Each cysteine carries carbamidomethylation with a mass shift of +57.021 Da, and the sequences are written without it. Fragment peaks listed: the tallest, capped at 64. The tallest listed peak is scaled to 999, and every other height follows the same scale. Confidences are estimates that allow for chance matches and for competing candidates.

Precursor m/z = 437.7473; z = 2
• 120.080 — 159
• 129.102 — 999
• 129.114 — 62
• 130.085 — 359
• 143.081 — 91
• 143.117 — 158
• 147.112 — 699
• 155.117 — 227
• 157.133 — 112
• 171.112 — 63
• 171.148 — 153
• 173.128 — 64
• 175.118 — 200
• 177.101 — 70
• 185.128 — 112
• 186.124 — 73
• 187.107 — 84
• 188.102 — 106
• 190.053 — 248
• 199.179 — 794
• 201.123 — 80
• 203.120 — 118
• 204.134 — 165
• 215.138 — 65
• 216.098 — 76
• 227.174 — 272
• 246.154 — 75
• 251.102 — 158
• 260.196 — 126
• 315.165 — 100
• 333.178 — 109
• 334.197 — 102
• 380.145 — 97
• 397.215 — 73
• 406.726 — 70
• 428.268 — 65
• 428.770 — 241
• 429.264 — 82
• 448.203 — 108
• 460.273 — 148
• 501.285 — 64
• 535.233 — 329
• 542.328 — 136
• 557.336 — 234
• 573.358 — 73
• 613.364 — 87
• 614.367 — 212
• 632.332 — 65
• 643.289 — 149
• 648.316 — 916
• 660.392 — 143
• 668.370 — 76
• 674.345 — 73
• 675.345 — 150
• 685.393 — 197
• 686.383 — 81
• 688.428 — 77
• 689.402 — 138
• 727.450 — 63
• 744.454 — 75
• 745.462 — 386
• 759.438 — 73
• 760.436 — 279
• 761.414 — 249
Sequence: IIISDEGK (99%)
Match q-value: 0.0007 | From protein: Transcription enhancer factor-like protein egl-44 (egl-44, Q19849) | Position in protein: 118-125 | Taxon: Caenorhabditis elegans | Observed mass: 873.480 Da | Residues the ladder does not order: none
What each peak is: 147.11 y1, 204.13 y2, 333.18 y3, 448.20 y4, 535.23 y5, 648.32 y6, 227.17 b2, 129.10 y1-H2O, 130.09 y1-NH3, 186.12 y2-H2O, 187.11 y2-NH3, 315.17 y3-H2O, 199.18 a2

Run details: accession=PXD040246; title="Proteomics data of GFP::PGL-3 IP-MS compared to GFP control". The specimen is from Caenorhabditis elegans. Protease for the digest: trypsin. Mass spectrometer: Orbitrap Exploris 480. Fragmentation method: HCD.